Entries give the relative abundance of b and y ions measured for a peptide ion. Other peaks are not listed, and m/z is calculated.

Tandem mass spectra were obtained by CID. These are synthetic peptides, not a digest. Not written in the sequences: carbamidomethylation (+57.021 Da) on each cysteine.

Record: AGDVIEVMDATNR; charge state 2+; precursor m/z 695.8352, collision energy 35
[
244.093	9 "b(3)"
289.162	9 "y(2)"
343.161	17 "b(4)"
354.161	1 "y(6)++"
390.210	23 "y(3)"
456.245	31 "b(5)"
461.247	25 "y(4)"
468.216	3 "y(8)++"
524.758	1 "y(9)++"
574.292	1 "y(10)++"
576.274	56 "y(5)"
585.288	26 "b(6)"
631.806	2 "y(11)++"
660.317	3 "y(12)++"
684.356	45 "b(7)"
707.314	81 "y(6)"
806.383	50 "y(7)"
815.397	42 "b(8)"
930.424	18 "b(9)"
935.425	100 "y(8)"
1001.461	19 "b(10)"
1048.509	48 "y(9)"
1102.509	12 "b(11)"
1147.578	2 "y(10)"
1216.551	3 "b(12)"
]

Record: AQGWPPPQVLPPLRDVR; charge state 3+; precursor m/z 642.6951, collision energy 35
[
195.111	1 "y(3)++"
200.103	1 "b(2)"
257.124	2 "b(3)"
274.187	2 "y(2)"
329.703	1 "y(5)++"
389.214	1 "y(3)"
426.756	1 "y(7)++"
443.204	14 "b(4)"
483.298	1 "y(8)++"
532.832	1 "y(9)++"
540.257	1 "b(5)"
545.315	1 "y(4)"
596.862	1 "y(10)++"
658.399	1 "y(5)"
693.914	3 "y(12)++"
734.362	1 "b(7)"
742.441	100 "y(13)++"
755.452	1 "y(6)"
769.436	1 "b(14)++"
826.949	3 "b(15)++"
835.480	4 "y(14)++"
852.505	1 "y(7)"
863.991	23 "y(15)++"
876.483	1 "b(16)++"
961.489	1 "b(9)"
1074.573	1 "b(10)"
1171.626	1 "b(11)"
1537.864	1 "b(14)"
]

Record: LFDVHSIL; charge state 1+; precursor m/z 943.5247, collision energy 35
[
332.218	1 "y(3)"
376.187	2 "b(3)"
469.277	14 "y(4)"
475.255	1 "b(4)"
568.345	10 "y(5)"
612.314	33 "b(5)"
683.372	4 "y(6)"
699.346	48 "b(6)"
812.430	100 "b(7)"
830.441	2 "y(7)"
]

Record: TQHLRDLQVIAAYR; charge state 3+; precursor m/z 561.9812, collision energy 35
[
175.119	1 "y(1)"
184.090	1 "b(3)++"
205.113	1 "y(3)++"
230.114	7 "b(2)"
240.632	1 "y(4)++"
297.174	2 "y(5)++"
318.682	1 "b(5)++"
338.182	3 "y(2)"
346.708	1 "y(6)++"
367.172	4 "b(3)"
376.196	10 "b(6)++"
409.219	13 "y(3)"
432.738	11 "b(7)++"
467.279	1 "y(8)++"
480.257	48 "y(4)"
496.767	49 "b(8)++"
524.793	1 "y(9)++"
546.301	98 "b(9)++"
593.341	43 "y(5)"
602.844	39 "y(10)++"
636.358	1 "b(5)"
638.362	16 "b(11)++"
659.385	20 "y(11)++"
673.881	5 "b(12)++"
692.409	27 "y(6)"
727.915	100 "y(12)++"
751.385	2 "b(6)"
755.412	1 "b(13)++"
791.944	1 "y(13)++"
820.468	9 "y(7)"
864.469	4 "b(7)"
933.552	2 "y(8)"
992.527	4 "b(8)"
1048.579	1 "y(9)"
1091.596	3 "b(9)"
1204.680	1 "y(10)"
1275.717	1 "b(11)"
]

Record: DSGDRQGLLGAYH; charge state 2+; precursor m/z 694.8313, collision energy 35
[
203.066	1 "b(2)"
260.088	1 "b(3)"
319.140	15 "y(2)"
330.141	1 "b(6)++"
337.187	1 "y(6)++"
375.115	1 "b(4)"
390.177	3 "y(3)"
415.194	1 "b(8)++"
447.199	18 "y(4)"
500.246	3 "b(10)++"
507.778	23 "y(9)++"
531.216	4 "b(5)"
535.765	3 "b(11)++"
560.283	13 "y(5)"
565.291	2 "y(10)++"
593.802	8 "y(11)++"
617.297	2 "b(12)++"
637.318	100 "y(12)++"
659.274	8 "b(6)"
673.367	7 "y(6)"
716.296	3 "b(7)"
730.388	5 "y(7)"
829.380	16 "b(8)"
858.447	2 "y(8)"
942.464	30 "b(9)"
999.485	8 "b(10)"
1014.548	1 "y(9)"
1070.522	40 "b(11)"
1129.575	1 "y(10)"
1186.596	1 "y(11)"
1233.586	73 "b(12)"
]

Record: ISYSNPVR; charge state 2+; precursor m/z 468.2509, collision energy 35
[
175.119	4 "y(1)"
201.123	30 "b(2)"
243.145	1 "y(4)++"
274.187	1 "y(2)"
364.187	2 "b(3)"
368.193	25 "y(6)++"
371.240	32 "y(3)"
411.709	3 "y(7)++"
451.219	9 "b(4)"
485.283	20 "y(4)"
565.262	10 "b(5)"
572.315	37 "y(5)"
662.314	1 "b(6)"
735.378	100 "y(6)"
761.383	2 "b(7)"
822.410	34 "y(7)"
]

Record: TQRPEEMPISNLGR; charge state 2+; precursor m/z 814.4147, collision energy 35
[
230.114	1 "b(2)"
232.140	1 "y(2)"
345.224	2 "y(3)"
386.215	27 "b(3)"
436.700	2 "b(7)++"
444.242	1 "y(8)++"
459.267	4 "y(4)"
483.267	2 "b(4)"
485.227	3 "b(8)++"
541.769	3 "b(9)++"
546.299	10 "y(5)"
573.285	4 "y(10)++"
585.285	6 "b(10)++"
612.310	32 "b(5)"
621.811	3 "y(11)++"
642.306	2 "b(11)++"
659.383	3 "y(6)"
698.848	4 "b(12)++"
699.862	11 "y(12)++"
727.359	3 "b(13)++"
741.353	45 "b(6)"
756.436	37 "y(7)"
763.891	5 "y(13)++"
872.393	24 "b(7)"
887.477	53 "y(8)"
969.446	1 "b(8)"
1016.519	42 "y(9)"
1082.530	13 "b(9)"
1145.562	2 "y(10)"
1169.562	5 "b(10)"
1242.615	100 "y(11)"
1283.605	9 "b(11)"
1396.689	3 "b(12)"
1398.716	1 "y(12)"
1453.710	11 "b(13)"
]

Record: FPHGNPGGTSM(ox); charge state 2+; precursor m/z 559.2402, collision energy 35
[
166.053	31 "y(1)"
245.128	5 "b(2)"
253.085	59 "y(2)"
277.130	2 "b(5)++"
354.133	15 "y(3)"
354.167	15 "b(7)++"
382.187	27 "b(3)"
411.154	13 "y(4)"
433.201	5 "b(9)++"
437.180	9 "y(9)++"
439.209	11 "b(4)"
468.176	15 "y(5)"
476.717	33 "b(10)++"
485.706	10 "y(10)++"
553.252	48 "b(5)"
565.229	52 "y(6)"
650.305	9 "b(6)"
679.272	5 "y(7)"
707.326	32 "b(7)"
736.293	15 "y(8)"
764.347	34 "b(8)"
865.395	91 "b(9)"
873.352	4 "y(9)"
952.427	100 "b(10)"
970.405	3 "y(10)"
]

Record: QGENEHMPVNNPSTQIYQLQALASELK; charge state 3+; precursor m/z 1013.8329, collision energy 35
[
348.141	1 "b(6)++"
366.219	1 "y(7)++"
389.239	4 "y(3)"
413.661	3 "b(7)++"
429.173	1 "b(4)"
462.187	3 "b(8)++"
476.271	21 "y(4)"
511.722	4 "b(9)++"
547.309	23 "y(5)"
550.819	1 "y(10)++"
558.215	5 "b(5)"
568.743	3 "b(10)++"
625.765	9 "b(11)++"
632.351	4 "y(11)++"
660.393	15 "y(6)"
674.291	8 "b(12)++"
695.274	4 "b(6)"
731.430	31 "y(7)"
768.331	9 "b(14)++"
803.446	4 "y(14)++"
826.315	24 "b(7)"
859.488	44 "y(8)"
888.902	36 "b(16)++"
895.488	54 "y(16)++"
952.510	22 "y(17)++"
970.434	44 "b(17)++"
972.572	46 "y(9)"
1022.436	7 "b(9)"
1091.005	11 "b(19)++"
1100.631	42 "y(10)"
1107.592	31 "y(20)++"
1136.479	8 "b(10)"
1247.095	11 "b(22)++"
1250.522	15 "b(11)"
1263.694	100 "y(11)"
1326.130	1 "b(24)++"
1347.575	12 "b(12)"
1363.184	6 "y(24)++"
1376.778	22 "y(12)"
1427.706	5 "y(25)++"
1434.607	9 "b(13)"
1447.193	4 "b(26)++"
1456.216	8 "y(26)++"
1504.837	14 "y(13)"
1535.654	4 "b(14)"
1605.885	5 "y(14)"
1663.713	1 "b(15)"
1692.917	5 "y(15)"
1789.969	1 "y(16)"
]